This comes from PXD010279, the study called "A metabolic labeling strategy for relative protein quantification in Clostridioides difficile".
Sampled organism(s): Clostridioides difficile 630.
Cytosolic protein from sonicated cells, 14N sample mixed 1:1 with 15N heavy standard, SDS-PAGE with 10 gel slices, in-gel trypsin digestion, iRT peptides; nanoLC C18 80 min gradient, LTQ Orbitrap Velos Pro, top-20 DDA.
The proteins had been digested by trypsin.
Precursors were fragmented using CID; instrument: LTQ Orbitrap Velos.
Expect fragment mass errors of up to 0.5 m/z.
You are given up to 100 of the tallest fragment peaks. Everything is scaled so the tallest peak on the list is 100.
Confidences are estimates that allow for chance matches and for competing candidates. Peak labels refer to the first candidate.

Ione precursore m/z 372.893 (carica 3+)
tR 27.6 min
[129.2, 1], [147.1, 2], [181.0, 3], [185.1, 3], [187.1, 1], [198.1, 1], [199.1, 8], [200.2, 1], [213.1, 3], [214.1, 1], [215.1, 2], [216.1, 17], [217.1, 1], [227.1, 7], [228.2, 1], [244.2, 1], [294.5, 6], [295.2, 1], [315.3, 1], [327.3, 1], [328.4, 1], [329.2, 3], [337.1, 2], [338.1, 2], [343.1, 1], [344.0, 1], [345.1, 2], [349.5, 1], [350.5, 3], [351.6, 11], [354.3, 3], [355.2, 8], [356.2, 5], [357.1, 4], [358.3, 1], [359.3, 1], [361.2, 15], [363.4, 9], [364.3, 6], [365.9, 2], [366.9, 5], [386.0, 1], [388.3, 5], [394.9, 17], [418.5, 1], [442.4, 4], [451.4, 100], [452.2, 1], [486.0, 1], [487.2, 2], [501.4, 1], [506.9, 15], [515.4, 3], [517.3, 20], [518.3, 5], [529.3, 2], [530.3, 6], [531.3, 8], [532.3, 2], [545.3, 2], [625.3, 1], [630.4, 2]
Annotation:
147.1 → y1 +K
388.3 → y3 +IK
394.9 → y7^2
451.4 → y8^2 +L
515.4 → y9^2 +Q
216.1 → b2 +SQ
329.2 → b3 +L
529.3 → b5 +AE
630.4 → b6 +T
199.1 → b2-NH3
Putative peptide: SQLAETVIKK 0.99
Chemical formula: C49H89N13O16
Theoretical neutral mass: 1115.6550 Da
Share of listed intensity explained: 45%
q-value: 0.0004
From protein: Arginine--tRNA ligase (argS, Q189Q7)
Protein's organism: Clostridioides difficile
Measured neutral mass: 1115.657 Da